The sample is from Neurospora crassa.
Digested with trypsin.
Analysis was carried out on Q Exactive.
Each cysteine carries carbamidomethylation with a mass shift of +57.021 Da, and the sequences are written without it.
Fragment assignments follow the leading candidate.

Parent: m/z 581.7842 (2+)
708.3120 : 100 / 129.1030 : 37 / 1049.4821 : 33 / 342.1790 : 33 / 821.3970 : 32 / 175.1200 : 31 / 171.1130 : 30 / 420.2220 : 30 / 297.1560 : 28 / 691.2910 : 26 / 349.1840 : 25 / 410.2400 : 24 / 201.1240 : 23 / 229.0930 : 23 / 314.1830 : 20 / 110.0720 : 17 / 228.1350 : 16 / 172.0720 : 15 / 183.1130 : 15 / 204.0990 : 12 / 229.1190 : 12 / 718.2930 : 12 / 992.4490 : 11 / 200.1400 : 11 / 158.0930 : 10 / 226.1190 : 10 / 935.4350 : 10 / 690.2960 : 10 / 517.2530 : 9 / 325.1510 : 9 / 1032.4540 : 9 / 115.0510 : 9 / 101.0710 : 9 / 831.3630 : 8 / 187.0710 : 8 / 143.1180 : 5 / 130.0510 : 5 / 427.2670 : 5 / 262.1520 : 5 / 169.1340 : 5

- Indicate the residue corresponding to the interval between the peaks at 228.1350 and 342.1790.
  The gap comes to 114.0440. The residue that fits is asparagine (N), residue mass 114.0429.

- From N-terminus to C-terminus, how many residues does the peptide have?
  Number of residues: 11.

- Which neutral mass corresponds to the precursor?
  1161.554 Da, which is the difference m/z − 1.00728 multiplied by 2.

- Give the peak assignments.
  y1 +R = 175.1200, y2 +S = 262.1520, y3 +S = 349.1840, y4 +A = 420.2220, y6 +QC = 708.3120, y7 +I = 821.3970, y8 +N = 935.4350, y10 +GG = 1049.4821, b2 +LG = 171.1130, b3 +G = 228.1350, b4 +N = 342.1790, y1-NH3 = 158.0930, y6-H2O = 690.2960, y6-NH3 = 691.2910, y10-NH3 = 1032.4540, b4-NH3 = 325.1510, a2 = 143.1180, a3 = 200.1400, a4 = 314.1830, internal GG = 115.0510, internal GN = 172.0720, internal GGN = 229.0930, imm(Q) = 101.0710

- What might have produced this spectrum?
  #1 LGGNIQCASSR (prob. 99%)

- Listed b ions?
  b2, b3 and b4.

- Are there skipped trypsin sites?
  No, none.

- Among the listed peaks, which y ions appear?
  y1, y2, y3, y4, y6, y7, y8 and y10.